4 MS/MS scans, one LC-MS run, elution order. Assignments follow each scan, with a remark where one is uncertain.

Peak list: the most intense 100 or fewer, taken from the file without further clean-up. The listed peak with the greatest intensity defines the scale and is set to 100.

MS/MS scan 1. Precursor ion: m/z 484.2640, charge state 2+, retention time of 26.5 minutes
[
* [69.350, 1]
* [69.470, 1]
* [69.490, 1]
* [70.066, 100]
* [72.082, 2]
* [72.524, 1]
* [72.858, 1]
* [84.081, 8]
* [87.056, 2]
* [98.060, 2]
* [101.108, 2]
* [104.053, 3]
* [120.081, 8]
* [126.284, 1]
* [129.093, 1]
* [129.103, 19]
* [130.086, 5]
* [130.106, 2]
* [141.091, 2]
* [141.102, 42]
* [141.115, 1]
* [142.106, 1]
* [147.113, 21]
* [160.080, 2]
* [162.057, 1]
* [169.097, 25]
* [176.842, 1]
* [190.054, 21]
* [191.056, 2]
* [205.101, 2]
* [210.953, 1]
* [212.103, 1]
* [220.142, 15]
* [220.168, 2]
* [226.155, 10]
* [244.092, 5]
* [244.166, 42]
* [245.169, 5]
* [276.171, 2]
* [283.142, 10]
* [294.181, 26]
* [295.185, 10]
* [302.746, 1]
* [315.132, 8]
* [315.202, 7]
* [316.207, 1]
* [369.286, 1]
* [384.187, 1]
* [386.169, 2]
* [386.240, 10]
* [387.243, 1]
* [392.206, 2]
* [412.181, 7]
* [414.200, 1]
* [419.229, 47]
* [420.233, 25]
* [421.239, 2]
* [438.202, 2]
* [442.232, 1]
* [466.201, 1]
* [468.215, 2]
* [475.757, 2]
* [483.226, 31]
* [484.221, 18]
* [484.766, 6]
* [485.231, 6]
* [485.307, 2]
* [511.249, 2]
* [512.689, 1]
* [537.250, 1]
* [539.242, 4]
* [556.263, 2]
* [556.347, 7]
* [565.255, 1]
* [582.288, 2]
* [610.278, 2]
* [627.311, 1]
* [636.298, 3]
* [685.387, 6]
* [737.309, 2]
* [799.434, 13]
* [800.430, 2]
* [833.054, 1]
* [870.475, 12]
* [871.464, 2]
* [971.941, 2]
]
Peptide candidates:
1) PANEAVAAPK - 99%
Explained intensity: 59%; From protein: Transcription factor BTF3 (uncNacbeta, Q9VPR2); Protein positions: 381-390
Annotated peaks:
ion	m/z
Imm-P	70.066
y2	244.166
a2	141.102
b2	169.097
y1	147.113
y1-H2O	129.103
y8	799.434
y9	870.475
b3	283.142
y2-H2O	226.155
y4	386.240
Imm-K-NH3	84.081
internal-ANE	315.132
y3	315.202
y6	556.347
b4	412.181
y7	685.387
y1-NH3	130.086
internal-NE	244.092
y2 13C	245.169
b7-NH3	636.298
y8 13C	800.430
internal-ANEA	386.169
b6	582.288
Imm-V	72.082
Imm-K	101.108
Imm-N	87.056
precursor-NH3++	475.757
y1-H2O 13C	130.106
internal-NEAV	414.200
a4	384.187
a2 13C	142.106
y4 13C	387.243
b6-NH3	565.255
y3 13C	316.207
b5-NH3	466.201

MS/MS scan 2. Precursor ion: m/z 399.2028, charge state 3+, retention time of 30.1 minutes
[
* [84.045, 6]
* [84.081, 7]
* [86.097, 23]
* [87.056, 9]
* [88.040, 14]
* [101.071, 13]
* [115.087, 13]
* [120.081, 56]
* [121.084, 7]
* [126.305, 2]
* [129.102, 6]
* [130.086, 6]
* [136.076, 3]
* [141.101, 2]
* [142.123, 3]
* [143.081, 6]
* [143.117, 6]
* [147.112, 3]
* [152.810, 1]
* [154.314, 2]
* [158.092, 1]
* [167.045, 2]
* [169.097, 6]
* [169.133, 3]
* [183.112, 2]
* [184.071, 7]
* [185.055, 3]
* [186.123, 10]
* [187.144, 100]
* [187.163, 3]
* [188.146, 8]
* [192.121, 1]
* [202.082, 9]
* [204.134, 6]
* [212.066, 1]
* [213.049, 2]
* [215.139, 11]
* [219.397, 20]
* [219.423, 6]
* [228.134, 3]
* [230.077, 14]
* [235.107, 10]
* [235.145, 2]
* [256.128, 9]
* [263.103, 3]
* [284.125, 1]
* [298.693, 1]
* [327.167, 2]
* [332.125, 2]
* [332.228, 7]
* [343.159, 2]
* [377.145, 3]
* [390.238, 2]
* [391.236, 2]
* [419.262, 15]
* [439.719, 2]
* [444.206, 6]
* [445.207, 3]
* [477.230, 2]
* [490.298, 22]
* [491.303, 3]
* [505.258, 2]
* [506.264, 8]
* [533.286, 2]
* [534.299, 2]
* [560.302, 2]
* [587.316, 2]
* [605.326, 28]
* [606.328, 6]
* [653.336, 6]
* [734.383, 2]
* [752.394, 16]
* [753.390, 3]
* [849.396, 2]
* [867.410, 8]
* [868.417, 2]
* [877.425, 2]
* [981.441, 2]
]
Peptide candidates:
1) TLNDFDASK[Carbamidomethyl]K - 75%
2) none of these - 25%
Annotated peaks:
ion	m/z
a2	187.144
Imm-F	120.081
y5	605.326
Imm-L/I	86.097
y4	490.298
y6	752.394
y3	419.262
Imm-D	88.040
internal-ND	230.077
b2	215.139
internal-DF-CO	235.107
internal-ND-CO	202.082
Imm-N	87.056
a2 13C	188.146
y7	867.410
y2	332.228
Imm-K-NH3	84.081
Imm-F 13C	121.084
b4	444.206
y5 13C	606.328
y1-H2O	129.102
y1-NH3	130.086
internal-NDF	377.145
internal-DF	263.103
b4 13C	445.207
internal-LN	228.134
y1	147.112
y4 13C	491.303
y5-H2O	587.316
internal-LND	343.159
y7 13C	868.417
y7-H2O	849.396
y6-H2O	734.383

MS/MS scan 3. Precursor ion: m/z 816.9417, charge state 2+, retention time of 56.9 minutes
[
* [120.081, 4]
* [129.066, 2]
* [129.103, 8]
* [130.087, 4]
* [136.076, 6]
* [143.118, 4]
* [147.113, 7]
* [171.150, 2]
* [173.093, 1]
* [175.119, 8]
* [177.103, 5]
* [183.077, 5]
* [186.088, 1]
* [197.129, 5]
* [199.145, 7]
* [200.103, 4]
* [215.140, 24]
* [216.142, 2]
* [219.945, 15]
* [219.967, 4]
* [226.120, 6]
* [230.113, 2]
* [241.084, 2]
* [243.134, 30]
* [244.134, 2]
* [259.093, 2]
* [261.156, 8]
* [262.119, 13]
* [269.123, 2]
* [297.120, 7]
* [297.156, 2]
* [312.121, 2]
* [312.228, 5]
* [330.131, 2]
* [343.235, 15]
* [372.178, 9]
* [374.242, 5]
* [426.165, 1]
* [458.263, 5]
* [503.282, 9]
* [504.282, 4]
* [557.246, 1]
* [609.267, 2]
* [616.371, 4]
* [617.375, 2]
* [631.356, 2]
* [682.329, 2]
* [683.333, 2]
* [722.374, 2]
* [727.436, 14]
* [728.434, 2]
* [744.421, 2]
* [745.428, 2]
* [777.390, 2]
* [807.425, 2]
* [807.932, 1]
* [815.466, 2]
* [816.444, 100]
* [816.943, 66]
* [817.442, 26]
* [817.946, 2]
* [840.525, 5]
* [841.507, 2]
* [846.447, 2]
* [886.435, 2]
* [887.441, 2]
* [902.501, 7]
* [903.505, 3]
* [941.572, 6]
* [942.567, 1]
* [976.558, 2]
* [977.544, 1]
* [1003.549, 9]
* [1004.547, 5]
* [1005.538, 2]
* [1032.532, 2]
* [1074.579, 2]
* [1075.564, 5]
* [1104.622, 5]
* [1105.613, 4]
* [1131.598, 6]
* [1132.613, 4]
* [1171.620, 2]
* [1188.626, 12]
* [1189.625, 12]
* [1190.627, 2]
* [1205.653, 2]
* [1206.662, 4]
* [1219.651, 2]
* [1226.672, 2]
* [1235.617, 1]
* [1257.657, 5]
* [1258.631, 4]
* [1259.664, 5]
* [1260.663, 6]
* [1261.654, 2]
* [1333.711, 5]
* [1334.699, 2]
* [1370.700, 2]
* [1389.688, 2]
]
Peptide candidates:
1) VAQNDYTIGLVDPVK selected as M+1 - 99%
Explained intensity: 46%; From protein: Endonuclease G inhibitor, isoform A (EndoGI, Q9V3V9); Protein positions: 20-34
Annotated peaks:
ion	m/z
precursor++	816.444
precursor++ 13C	816.943
precursor++ 13C2	817.442
y3	343.235
y7	727.436
y1-H2O	129.103
y1	147.113
y9	941.572
Imm-Y	136.076
y4	458.263
y8	840.525
y12	1333.711
y10	1104.622
y1-NH3	130.087
a2	143.118
precursor-H2O++	807.425
b8-H2O	887.441
y13-H2O++	722.374
y11	1219.651
precursor++ 13C3	817.946
y7 13C	728.434
y9 13C	942.567
precursor-H2O++ 13C	807.932

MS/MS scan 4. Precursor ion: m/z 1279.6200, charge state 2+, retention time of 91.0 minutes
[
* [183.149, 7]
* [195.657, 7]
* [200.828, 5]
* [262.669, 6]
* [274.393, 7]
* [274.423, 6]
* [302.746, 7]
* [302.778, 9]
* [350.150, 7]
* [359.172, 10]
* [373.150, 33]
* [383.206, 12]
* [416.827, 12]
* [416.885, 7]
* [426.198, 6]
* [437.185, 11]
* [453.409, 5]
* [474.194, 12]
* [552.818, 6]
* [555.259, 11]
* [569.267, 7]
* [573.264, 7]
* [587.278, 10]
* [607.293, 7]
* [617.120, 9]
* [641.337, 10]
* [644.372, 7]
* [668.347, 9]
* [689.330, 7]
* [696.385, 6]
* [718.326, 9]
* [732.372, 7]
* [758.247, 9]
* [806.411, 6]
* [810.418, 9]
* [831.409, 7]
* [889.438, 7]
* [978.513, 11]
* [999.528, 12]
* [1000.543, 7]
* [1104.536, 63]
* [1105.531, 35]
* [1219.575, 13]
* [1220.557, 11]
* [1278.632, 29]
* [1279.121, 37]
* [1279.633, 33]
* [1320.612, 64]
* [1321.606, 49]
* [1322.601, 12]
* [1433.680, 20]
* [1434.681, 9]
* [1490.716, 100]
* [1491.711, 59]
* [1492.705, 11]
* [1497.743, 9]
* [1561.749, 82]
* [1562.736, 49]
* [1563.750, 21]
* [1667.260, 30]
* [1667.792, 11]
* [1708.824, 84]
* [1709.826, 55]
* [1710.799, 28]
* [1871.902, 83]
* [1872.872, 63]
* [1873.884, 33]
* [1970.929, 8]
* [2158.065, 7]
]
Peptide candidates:
1) LTWADVYFAGITDYMNYMVKR selected as M+1 - 99%
Explained intensity: 63%; From protein: Glutathione S-transferase S1 (GstS1, P41043); Protein positions: 195-215
Annotated peaks:
ion	m/z
y12	1490.716
y14	1708.824
y15	1871.902
y13	1561.749
y10	1320.612
y8	1104.536
y12 13C	1491.711
y14 13C	1709.826
y10 13C	1321.606
precursor++	1279.121
y8 13C	1105.531
precursor++ 13C	1279.633
internal-WAD	373.150
y11	1433.680
y9	1219.575
b3-H2O	383.206
y10 13C2	1322.601
y12 13C2	1492.705
b5	587.278
internal-TWA	359.172
y6	810.418
b6-H2O	668.347
y11 13C	1434.681
y16	1970.929
b5-H2O	569.267
b7-H2O	831.409
y5	696.385

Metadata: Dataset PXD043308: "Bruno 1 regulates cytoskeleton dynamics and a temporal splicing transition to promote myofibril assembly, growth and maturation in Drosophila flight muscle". Sampled organism(s): Drosophila melanogaster. The sample: material: flight muscle. enzyme=trypsin. How were the spectra acquired? On Q Exactive HF, using HCD.